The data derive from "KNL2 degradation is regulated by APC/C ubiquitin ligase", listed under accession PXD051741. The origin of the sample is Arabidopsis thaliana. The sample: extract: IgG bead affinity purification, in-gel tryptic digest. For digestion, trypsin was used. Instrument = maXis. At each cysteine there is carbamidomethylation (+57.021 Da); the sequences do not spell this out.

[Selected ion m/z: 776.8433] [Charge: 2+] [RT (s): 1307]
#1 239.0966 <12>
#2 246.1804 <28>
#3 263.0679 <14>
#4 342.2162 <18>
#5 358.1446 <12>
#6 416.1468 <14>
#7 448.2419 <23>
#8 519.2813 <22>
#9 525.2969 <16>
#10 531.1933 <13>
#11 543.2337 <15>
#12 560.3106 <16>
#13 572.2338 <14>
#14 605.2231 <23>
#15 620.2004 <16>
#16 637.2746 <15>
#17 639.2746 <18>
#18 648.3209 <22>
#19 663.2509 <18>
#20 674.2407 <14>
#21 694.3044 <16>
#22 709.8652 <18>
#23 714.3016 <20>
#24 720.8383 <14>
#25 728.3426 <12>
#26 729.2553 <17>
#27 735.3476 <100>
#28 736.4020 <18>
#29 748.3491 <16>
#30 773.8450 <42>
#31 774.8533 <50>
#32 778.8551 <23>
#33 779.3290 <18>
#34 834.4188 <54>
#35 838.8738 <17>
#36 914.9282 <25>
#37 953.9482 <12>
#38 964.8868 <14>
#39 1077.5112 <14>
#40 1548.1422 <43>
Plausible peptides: {"VNDM[Oxidation]DQVSEASDVK": "99%"}
Chemical formula: C61H101N17O28S
Calculated monoisotopic mass: 1551.6723 Da
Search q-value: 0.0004
Order taken from the database: V1-M4, D5-Q6, S11-D12, V13-K14
Explained peaks:
246.1804  y2
448.2419  y4
519.2813  y5
648.3209  y6
735.3476  y7
834.4188  y8
1077.5112  y10